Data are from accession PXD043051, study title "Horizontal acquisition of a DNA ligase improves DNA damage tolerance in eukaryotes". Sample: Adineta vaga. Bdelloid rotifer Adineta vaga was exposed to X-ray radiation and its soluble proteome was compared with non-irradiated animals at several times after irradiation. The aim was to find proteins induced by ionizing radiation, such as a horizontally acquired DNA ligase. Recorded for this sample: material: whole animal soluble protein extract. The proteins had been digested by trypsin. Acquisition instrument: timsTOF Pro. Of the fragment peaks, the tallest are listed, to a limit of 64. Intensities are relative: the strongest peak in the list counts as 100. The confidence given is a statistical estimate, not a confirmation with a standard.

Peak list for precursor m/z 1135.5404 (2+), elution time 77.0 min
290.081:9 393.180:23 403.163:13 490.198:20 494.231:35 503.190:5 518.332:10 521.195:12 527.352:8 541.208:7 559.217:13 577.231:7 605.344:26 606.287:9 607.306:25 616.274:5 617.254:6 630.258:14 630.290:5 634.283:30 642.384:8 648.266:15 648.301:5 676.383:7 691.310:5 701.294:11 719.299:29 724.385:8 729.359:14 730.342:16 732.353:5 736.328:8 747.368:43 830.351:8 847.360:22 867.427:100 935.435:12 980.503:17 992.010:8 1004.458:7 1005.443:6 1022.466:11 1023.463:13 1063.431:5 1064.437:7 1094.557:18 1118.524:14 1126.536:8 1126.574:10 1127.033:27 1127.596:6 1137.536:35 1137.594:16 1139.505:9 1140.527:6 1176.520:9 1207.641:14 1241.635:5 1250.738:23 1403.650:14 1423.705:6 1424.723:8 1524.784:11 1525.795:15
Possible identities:
- C(cam)ELSSAAQTDINLPYLTMDK (99%)
Mass error: +2.5 ppm; Share of listed intensity explained: 51%; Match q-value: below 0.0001; Precursor neutral mass: 2269.066 Da; Residues the ladder does not order: C1-E2, T9-D10, P14-Y15, M18-K20
Ions assigned:
m/z 290.081: b2
m/z 393.180: y3
m/z 403.163: b3
m/z 490.198: b4
m/z 494.231: y4
m/z 559.217: b5-H2O
m/z 577.231: b5
m/z 607.306: y5
m/z 630.258: b6-H2O
m/z 648.266: b6
m/z 691.310: a7
m/z 701.294: b7-H2O
m/z 719.299: b7
m/z 830.351: b8-NH3
m/z 847.360: b8
m/z 867.427: y7
m/z 980.503: y8
m/z 1063.431: b10
m/z 1064.437: b10 13C
m/z 1094.557: y9
m/z 1126.536: precursor-H2O^2
m/z 1127.033: precursor-NH3^2
m/z 1176.520: b11
m/z 1207.641: y10
m/z 1403.650: b13
m/z 1423.705: y12